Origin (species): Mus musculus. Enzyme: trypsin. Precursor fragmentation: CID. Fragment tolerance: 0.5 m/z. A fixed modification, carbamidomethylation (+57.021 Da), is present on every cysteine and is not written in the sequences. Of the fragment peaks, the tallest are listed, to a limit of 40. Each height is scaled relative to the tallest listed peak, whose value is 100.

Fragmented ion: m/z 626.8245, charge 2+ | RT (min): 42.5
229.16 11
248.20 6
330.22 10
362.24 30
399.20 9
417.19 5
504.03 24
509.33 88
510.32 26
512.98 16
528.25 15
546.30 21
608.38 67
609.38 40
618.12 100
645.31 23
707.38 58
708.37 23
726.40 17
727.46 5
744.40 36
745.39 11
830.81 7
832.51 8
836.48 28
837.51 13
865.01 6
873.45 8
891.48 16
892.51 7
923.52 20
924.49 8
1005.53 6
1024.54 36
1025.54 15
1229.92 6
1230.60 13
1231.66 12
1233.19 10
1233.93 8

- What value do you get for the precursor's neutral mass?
  1251.634 Da, obtained as 2 × (m/z − 1.00728).

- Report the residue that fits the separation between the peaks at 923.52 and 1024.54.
  The difference is 101.02, which corresponds to threonine (T), residue mass 101.05.

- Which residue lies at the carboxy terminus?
  The residue is lysine (K).

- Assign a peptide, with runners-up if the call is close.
  LDTSEVVFNTK [very high]

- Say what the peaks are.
  229.16 → b2
248.20 → y2
330.22 → b3
362.24 → y3
399.20 → b4-18
417.19 → b4
504.03 → y9-18(2+)
509.33 → y4
510.32 → y4 iso1
512.98 → y9(2+)
528.25 → b5-18
546.30 → b5
608.38 → y5
618.12 → parent-18(2+)
645.31 → b6
707.38 → y6
708.37 → y6 iso1
726.40 → b7-18
727.46 → b7-18 iso1
744.40 → b7
745.39 → b7 iso1
836.48 → y7
837.51 → y7 iso1
873.45 → b8-18
891.48 → b8
892.51 → b8 iso1
923.52 → y8
924.49 → y8 iso1
1005.53 → b9
1024.54 → y9
1025.54 → y9 iso1

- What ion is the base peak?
  m/z 618.12 represents parent-18(2+), namely the whole peptide after loss of water.

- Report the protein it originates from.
  Galectin-7 (Lgals7, O54974), residues 55 to 65.